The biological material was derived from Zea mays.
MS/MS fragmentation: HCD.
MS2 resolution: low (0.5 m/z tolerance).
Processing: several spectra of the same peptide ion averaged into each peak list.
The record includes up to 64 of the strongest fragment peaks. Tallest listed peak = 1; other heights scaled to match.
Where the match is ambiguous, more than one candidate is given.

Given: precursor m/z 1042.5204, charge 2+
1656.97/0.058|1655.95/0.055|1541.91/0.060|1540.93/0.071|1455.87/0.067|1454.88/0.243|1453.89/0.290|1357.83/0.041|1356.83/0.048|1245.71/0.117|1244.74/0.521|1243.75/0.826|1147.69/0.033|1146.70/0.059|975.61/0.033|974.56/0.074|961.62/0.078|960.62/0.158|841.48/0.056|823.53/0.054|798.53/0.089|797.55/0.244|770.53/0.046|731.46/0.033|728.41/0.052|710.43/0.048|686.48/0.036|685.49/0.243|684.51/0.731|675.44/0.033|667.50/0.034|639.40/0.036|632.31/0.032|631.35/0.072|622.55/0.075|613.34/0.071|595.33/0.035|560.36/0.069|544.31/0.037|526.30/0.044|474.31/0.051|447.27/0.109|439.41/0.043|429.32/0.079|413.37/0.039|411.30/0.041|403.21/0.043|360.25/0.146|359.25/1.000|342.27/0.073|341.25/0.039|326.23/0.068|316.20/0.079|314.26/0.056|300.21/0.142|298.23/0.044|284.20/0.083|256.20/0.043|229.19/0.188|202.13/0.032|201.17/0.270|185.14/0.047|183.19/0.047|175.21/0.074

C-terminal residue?
Arginine, R.

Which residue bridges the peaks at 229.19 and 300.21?
The residue mass of alanine (A) is 71.04, which matches the gap of 71.02.

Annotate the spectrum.
y1 +R	175.21
y3 +PS	359.25
y4 +D	474.31
y6 +PL	684.51
y7 +L	797.55
y8 +Y	960.62
y9 +W	1146.70
y10 +P	1243.75
y10^2+	622.55
y11 +L	1356.83
y12 +P	1453.89
y13 +S	1540.93
y14 +D	1655.95
b2 +DL	229.19
b3 +A	300.21
b4 +E	429.32
b5 +D	544.31
b6 +S	631.35
b7 +P	728.41
b8 +L	841.48
y3-18	341.25
y3-17	342.27
y6-17	667.50
b4-18	411.30
b5-18	526.30
b6-18	613.34
b7-18	710.43
b8-18	823.53
a2	201.17
y3 iso1	360.25
b6 iso1	632.31
y6 iso1	685.49
y7 iso1	798.53
y8 iso1	961.62
y9 iso1	1147.69
y10 iso1	1244.74
y11 iso1	1357.83
y12 iso1	1454.88
y13 iso1	1541.91
y14 iso1	1656.97

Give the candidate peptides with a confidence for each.
DLAEDSPLPWYLPLDPSR
Posterior probability: 99%
Lower-ranked matches: none close

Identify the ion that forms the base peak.
The ion y3 accounts for m/z 359.25: the last 3 residues (PSR), charge 1+.

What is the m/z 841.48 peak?
The ion observed at m/z 841.48 is b8. It represents the first 8 residues (DLAEDSPL), charge 1+.

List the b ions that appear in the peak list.
b2, b3, b4, b5, b6, b7 and b8.